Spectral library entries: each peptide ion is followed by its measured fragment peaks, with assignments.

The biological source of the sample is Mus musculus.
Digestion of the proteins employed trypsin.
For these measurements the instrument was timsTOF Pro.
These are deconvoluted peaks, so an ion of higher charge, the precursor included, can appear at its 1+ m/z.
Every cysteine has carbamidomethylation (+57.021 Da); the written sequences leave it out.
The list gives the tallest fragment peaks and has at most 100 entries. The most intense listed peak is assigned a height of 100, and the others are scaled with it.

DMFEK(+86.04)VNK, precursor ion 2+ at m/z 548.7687
#1 {219.081, 1} (a2)
#2 {248.081, 1}
#3 {253.116, 1}
#4 {261.155, 4} (y2)
#5 {271.146, 1}
#6 {360.226, 5} (y3)
#7 {388.223, 1}
#8 {394.142, 2} (b3)
#9 {407.734, 1}
#10 {408.231, 2}
#11 {436.154, 1}
#12 {442.241, 1}
#13 {459.258, 2}
#14 {467.759, 2}
#15 {516.245, 2}
#16 {517.274, 2}
#17 {531.258, 2}
#18 {532.264, 2}
#19 {539.736, 3}
#20 {540.207, 3}
#21 {563.294, 4}
#22 {574.353, 2} (y4)
#23 {575.356, 4}
#24 {605.364, 1}
#25 {606.372, 2}
#26 {616.305, 1}
#27 {638.374, 2}
#28 {651.328, 1}
#29 {683.392, 1}
#30 {685.393, 2} (y5-H2O)
#31 {699.000, 1}
#32 {703.401, 22} (y5)
#33 {737.320, 7} (b5)
#34 {745.402, 7}
#35 {762.461, 1}
#36 {778.366, 2}
#37 {780.426, 1}
#38 {795.865, 1}
#39 {836.391, 4} (b6)
#40 {836.491, 3}
#41 {848.486, 2}
#42 {849.491, 4}
#43 {850.466, 58} (y6)
#44 {854.478, 7}
#45 {858.432, 1}
#46 {868.411, 3}
#47 {894.448, 3}
#48 {897.452, 1}
#49 {911.474, 1}
#50 {922.523, 2}
#51 {950.407, 4}
#52 {965.483, 4}
#53 {976.497, 1}
#54 {981.507, 4} (y7)
#55 {982.466, 2}
#56 {991.493, 2}
#57 {992.476, 1}
#58 {996.528, 2}
#59 {1078.509, 11}
#60 {1095.651, 10}
#61 {1096.526, 100}
#62 {1099.050, 2}
#63 {1342.742, 2}
#64 {1412.651, 1}
Confidence: 0.90

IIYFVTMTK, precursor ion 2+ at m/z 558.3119
#1 {227.173, 3} (b2)
#2 {311.143, 1}
#3 {373.281, 1}
#4 {379.197, 1} (y3)
#5 {390.243, 4} (b3)
#6 {397.177, 1}
#7 {445.225, 2} (y7(2+))
#8 {445.727, 3}
#9 {480.246, 5} (y4)
#10 {537.303, 2} (b4)
#11 {550.297, 1}
#12 {569.403, 1}
#13 {579.317, 10} (y5)
#14 {636.377, 2} (b5)
#15 {700.442, 2}
#16 {708.387, 1} (y6-H2O)
#17 {709.326, 1}
#18 {726.386, 19} (y6)
#19 {889.449, 100} (y7)
#20 {929.466, 2}
#21 {1002.531, 14} (y8)
#22 {1115.620, 12} (p)
#23 {1117.595, 3}
#24 {1118.558, 2}
Confidence: 0.99